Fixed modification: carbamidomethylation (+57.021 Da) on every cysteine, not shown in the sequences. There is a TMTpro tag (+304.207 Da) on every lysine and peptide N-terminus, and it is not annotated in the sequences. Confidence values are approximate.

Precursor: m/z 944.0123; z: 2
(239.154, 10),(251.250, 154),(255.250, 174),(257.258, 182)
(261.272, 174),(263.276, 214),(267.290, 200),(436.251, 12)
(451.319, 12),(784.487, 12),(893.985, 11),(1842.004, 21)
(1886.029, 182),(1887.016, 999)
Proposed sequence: MFTSTGSSGLYK (90%)
PTMs: only the fixed ones | Precursor error: -0.2 ppm | Share of listed intensity explained: 44% | Source protein: Ubiquitin-associated domain-containing protein 2 (Ubac2, A0A8C2MJ76) | Protein positions: 1-12 | Organism: Cricetulus griseus | Observed mass: 1886.010 Da
Marked peaks:
1887.02 → p
784.49 → y4
451.32 → y1
436.25 → b1

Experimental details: The sample derives from Cricetulus griseus. Experimental condition: run type: fraction series; strain: CHO-K1 GS; material: cells; extract: tryptic peptides, high pH reversed-phase fraction; fraction: fraction 4. Peptides were generated by digestion with trypsin. MS instrument: timsTOF Pro.